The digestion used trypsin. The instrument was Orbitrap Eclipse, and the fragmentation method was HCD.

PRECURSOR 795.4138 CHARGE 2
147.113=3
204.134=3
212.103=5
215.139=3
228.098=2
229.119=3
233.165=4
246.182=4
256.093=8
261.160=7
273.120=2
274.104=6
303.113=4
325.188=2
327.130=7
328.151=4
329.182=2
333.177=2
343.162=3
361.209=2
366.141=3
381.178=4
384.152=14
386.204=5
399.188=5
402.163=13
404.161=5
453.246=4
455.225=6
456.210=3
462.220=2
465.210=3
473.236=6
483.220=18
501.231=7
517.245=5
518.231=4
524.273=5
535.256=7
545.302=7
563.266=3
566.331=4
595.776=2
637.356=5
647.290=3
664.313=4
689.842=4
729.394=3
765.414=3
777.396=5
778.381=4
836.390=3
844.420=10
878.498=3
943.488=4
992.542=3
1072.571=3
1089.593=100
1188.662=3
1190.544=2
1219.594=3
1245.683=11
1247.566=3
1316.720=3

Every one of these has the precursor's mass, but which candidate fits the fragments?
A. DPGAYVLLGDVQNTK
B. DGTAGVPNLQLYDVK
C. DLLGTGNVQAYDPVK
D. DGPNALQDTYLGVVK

The answer is B. Totals of matched b and y ions: 1 for A, 16 for B, 4 for C and 3 for D.

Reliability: 99%
Labelled peaks: 147.113 y1+ | 212.103 internal-PN | 246.182 y2+ | 256.093 b3-H2O+ | 274.104 b3+ | 325.188 internal-PNL | 327.130 b4-H2O+ | 329.182 internal-TAGV | 361.209 y3+ | 384.152 b5-H2O+ | 402.163 b5+ | 453.246 internal-PNLQ | 473.236 a6+ | 483.220 b6-H2O+ | 501.231 b6+ | 524.273 y4+ | 545.302 y9++ | 566.331 internal-PNLQL | 637.356 y5+ | 729.394 internal-PNLQLY | 765.414 y6+ | 878.498 y7+ | 992.542 y8+ | 1072.571 y9-NH3+ | 1089.593 y9+ | 1188.662 y10+ | 1245.683 y11+ | 1316.720 y12+